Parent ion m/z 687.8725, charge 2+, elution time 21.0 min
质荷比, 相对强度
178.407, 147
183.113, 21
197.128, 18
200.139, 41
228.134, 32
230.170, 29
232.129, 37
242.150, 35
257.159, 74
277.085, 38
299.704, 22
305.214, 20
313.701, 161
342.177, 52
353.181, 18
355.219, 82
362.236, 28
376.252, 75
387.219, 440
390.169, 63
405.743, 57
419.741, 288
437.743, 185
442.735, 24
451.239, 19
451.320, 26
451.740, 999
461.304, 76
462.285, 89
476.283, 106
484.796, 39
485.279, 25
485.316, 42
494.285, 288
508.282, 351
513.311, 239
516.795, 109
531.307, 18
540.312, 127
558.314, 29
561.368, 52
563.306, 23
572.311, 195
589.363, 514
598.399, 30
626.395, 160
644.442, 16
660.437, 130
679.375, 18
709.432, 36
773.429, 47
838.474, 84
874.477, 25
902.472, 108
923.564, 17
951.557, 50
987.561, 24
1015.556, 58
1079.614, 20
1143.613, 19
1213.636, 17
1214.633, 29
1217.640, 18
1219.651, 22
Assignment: [TMTpro]-AHLM[Oxidation]EIQVN (confidence 0.99)
Formula: C53[13C]7H100N14[15N]2O18S | Theoretical neutral mass: 1373.7298 Da | Backbone bonds with an ion: 7 of 8 | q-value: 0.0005 | Organism: Homo sapiens | Observed mass: 1373.730 Da | Termini: one end was not made by the enzyme | Order not fixed by the main ion series: V8-N9
Fragment assignments:
  232.129 y_2
  376.252 b_1
  513.311 b_2
  626.395 b_3
  773.429 b_4
  387.219 b_4^2+
  902.472 b_5
  451.740 b_5^2+
  1015.556 b_6
  508.282 b_6^2+
  1143.613 b_7
  572.311 b_7^2+
  342.177 y_3-H2O
  709.432 b_4-CH4SO
  838.474 b_5-CH4SO
  442.735 b_5-H2O^2+
  951.557 b_6-CH4SO
  1079.614 b_7-CH4SO
  563.306 b_7-H2O^2+
  485.316 a_2
  598.399 a_3
  874.477 a_5
  987.561 a_6
  200.139 int. QV-CO
  228.134 int. QV
  242.150 int. IQ
  277.085 int. M[Oxidation]E
  390.169 int. LM[Oxidation]E
  305.214 cleaved tag

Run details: Sampled organism(s): Homo sapiens. Experimental condition: strain: HCT116; material: cell lysate; extract: soluble fraction after 48-58 °C heat gradient; multiplexed treatments: water control, O-acetyl-ADP-ribose, ADP-ribose, nicotinamide, NAD, AMP (1 mM each). The digestion used trypsin. Setup: Orbitrap Fusion Lumos, HCD.